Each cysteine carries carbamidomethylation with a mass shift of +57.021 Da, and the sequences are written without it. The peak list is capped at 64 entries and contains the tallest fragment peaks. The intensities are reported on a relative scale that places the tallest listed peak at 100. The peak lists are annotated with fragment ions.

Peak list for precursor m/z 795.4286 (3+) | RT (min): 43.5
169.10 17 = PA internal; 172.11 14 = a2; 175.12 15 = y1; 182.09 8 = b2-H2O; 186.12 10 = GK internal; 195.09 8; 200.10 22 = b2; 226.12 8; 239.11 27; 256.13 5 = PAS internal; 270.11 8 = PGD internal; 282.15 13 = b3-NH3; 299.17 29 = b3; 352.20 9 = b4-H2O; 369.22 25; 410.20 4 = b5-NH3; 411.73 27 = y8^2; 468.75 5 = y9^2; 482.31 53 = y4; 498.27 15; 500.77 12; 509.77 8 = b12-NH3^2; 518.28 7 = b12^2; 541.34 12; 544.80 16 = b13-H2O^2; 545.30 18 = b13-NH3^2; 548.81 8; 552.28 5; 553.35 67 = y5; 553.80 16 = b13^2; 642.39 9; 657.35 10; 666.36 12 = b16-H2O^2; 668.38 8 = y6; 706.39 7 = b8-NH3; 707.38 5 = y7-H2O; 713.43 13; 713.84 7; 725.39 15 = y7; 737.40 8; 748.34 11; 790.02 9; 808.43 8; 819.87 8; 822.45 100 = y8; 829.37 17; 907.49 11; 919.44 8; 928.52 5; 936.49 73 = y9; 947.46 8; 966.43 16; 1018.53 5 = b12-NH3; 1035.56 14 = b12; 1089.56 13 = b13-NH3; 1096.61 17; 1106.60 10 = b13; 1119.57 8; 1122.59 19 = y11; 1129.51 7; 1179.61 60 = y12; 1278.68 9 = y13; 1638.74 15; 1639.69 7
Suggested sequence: QAVAGKPAPASGAVGSVNPGDAPPLR 0.99
Modifications: none | Chemical formula: C103H170N32O33 | Error: +1.3 ppm | Explained intensity: 69% | Backbone bonds with an ion: 13 of 25 | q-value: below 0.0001 | From protein: Glycosyl transferase, group 2 family protein (MXAN_4619, Q1D3I6) | Protein positions: 726-751 | Measured neutral mass: 2383.264 Da

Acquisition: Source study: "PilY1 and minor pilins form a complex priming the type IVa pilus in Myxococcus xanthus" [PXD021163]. Source species: Myxococcus xanthus DK 1622. Cells lysed in 2% SLS at 95 °C, reduced (TCEP), alkylated (iodoacetamide), acetone precipitated, trypsin digested, C18 desalted; nanoLC C18 120 min gradient on Q Exactive Plus, data-dependent MS/MS, label-free quantification (iBAQ). Conditions of this sample: strain: DK1622 derivative. Digestion of the proteins employed trypsin.